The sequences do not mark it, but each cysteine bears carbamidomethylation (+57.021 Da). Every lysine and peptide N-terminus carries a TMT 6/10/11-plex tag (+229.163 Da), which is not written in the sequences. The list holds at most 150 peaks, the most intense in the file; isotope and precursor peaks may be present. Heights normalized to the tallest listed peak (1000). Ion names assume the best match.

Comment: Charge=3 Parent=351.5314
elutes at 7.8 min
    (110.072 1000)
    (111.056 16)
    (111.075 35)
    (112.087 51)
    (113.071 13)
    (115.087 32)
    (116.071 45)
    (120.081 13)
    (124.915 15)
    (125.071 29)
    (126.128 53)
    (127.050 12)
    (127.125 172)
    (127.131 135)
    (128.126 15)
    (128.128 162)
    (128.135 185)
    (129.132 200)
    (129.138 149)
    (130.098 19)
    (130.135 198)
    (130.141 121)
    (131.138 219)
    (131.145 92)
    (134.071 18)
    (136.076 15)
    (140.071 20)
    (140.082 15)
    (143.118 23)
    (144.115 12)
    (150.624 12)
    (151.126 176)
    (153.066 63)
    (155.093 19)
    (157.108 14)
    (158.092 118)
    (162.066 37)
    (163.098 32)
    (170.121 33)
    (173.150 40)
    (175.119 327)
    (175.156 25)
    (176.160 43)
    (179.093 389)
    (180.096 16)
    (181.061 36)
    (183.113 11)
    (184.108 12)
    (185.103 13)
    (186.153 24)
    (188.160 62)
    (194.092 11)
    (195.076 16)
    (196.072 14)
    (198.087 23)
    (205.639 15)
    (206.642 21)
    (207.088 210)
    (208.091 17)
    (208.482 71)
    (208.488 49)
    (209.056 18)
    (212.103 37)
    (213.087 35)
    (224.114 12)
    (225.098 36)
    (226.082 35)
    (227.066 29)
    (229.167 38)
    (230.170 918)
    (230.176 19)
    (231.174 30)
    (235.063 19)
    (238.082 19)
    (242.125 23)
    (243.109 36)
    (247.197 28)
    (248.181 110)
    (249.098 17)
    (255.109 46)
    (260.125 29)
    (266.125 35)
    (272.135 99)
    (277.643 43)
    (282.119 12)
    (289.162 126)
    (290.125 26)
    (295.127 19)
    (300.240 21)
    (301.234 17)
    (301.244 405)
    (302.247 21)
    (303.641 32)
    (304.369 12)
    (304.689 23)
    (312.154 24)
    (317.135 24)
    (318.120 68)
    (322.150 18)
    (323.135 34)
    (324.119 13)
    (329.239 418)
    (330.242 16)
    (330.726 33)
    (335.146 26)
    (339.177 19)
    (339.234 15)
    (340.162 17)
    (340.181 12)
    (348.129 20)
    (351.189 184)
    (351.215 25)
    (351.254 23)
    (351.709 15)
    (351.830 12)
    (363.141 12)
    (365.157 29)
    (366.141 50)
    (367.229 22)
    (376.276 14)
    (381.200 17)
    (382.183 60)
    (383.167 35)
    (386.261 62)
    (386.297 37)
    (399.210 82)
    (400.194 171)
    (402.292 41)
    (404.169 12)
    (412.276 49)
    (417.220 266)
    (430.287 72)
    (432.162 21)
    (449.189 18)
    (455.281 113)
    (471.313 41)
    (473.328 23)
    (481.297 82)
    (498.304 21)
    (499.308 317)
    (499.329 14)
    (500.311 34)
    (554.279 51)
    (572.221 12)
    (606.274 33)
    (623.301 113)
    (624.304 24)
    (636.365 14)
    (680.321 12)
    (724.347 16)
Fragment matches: 175.119 (y1 +R), 289.162 (y2 +N), 417.220 (y3 +Q), 554.279 (y4 +H), 277.643 (y4^2), 623.301 (y5 +S[Dehydrated]), 312.154 (y5^2), 724.347 (y6 +T), 329.239 (b1 +V), 430.287 (b2 +T), 499.308 (b3 +S[Dehydrated]), 636.365 (b4 +H), 157.108 (y1-H2O), 158.092 (y1-NH3), 272.135 (y2-NH3), 399.210 (y3-H2O), 400.194 (y3-NH3), 606.274 (y5-NH3), 303.641 (y5-NH3^2), 412.276 (b2-H2O), 481.297 (b3-H2O), 301.244 (a1), 402.292 (a2), 471.313 (a3), 179.093 (internal S[Dehydrated]H-CO), 207.088 (internal S[Dehydrated]H), 243.109 (internal QN), 266.125 (internal HQ), 317.135 (internal S[Dehydrated]HQ-H2O), 335.146 (internal S[Dehydrated]HQ), 449.189 (internal S[Dehydrated]HQN), 110.072 (Imm-H), 112.087 (Imm-R-NH3), 230.170 (tag ion), 126.128 (reporter), 127.125 (reporter), 127.131 (reporter), 128.126 (reporter), 128.128 (reporter), 128.135 (reporter), 129.132 (reporter), 129.138 (reporter), 130.135 (reporter), 130.141 (reporter), 131.138 (reporter), 131.145 (reporter), 111.075 (Imm-H isotope), 180.096 (internal S[Dehydrated]H-CO isotope), 208.091 (internal S[Dehydrated]H isotope), 231.174 (tag ion isotope), 302.247 (a1 isotope), 330.242 (b1 isotope), 500.311 (b3 isotope), 624.304 (y5 isotope)
What it could be:
1. VTS[Dehydrated]HQNR (90%)
PTMs: dehydration on S3
Theoretical neutral mass: 1051.5726 Da
Mass error: -0.2 ppm
Backbone bonds with an ion: 6 of 6
From protein: Ubiquitin-like modifier-activating enzyme 1 (UBA1, P22314)
Location: 545-551
Protein's organism: Homo sapiens
Precursor neutral mass: 1051.572 Da

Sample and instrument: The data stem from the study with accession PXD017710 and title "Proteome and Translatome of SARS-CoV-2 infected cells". In terms of species, the sample is from Homo sapiens. Conditions of this sample: run type: fraction series; material: cells; fraction: 8. enzyme=trypsin. Run on Q Exactive HF, fragmented with HCD.